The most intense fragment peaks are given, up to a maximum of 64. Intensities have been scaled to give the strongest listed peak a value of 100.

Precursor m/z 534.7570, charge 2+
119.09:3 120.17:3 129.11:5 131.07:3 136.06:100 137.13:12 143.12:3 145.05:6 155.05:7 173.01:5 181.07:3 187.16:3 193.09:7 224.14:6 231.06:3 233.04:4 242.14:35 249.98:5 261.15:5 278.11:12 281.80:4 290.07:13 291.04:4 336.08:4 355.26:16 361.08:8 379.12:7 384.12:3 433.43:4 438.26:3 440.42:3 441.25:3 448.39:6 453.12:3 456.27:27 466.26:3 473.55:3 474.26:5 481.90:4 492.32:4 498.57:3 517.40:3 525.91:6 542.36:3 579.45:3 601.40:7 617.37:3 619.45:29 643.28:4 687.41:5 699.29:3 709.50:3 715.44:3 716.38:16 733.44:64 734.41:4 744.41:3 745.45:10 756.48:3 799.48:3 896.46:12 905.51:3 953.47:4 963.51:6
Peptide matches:
#1 DGYNYTLSK[+8.0142] [high, 99%]
Mods: a heavy SILAC label on K9
Formula: C41[13C]6H69N9[15N]2O17
Intensity explained: 61%
Cleavages seen: 7 of 8
Protein match: Protein S100-A11 (S100A11, P31949)
Position in protein: 28-36
Identified fragments:
ion	m/z
immonium Y	136.06
y6	733.44
y2	242.14
y5	619.45
y4	456.27
y6-NH3	716.38
y3	355.26
y7	896.46
y5-H2O	601.40
y2-H2O	224.14
a2	145.05
b2	173.01
b3	336.08
y6 isotope	734.41
y8	953.47
y6-H2O	715.44
y4-H2O	438.26

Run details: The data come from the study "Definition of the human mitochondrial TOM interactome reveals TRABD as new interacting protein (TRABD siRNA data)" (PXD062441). Origin (species): Homo sapiens. Experimental condition: strain: HEK293 Flp-In T-REx; material: whole cell lysate; medium: SILAC DMEM high glucose with 10% dialyzed FBS; time: 72 h after siRNA transfection; silac mix: TRABD siRNA versus non-targeting siRNA. The enzyme used for digestion was trypsin. Recorded with HCD fragmentation (instrument: Orbitrap Ascend). MS2 resolution: low (0.5 m/z tolerance).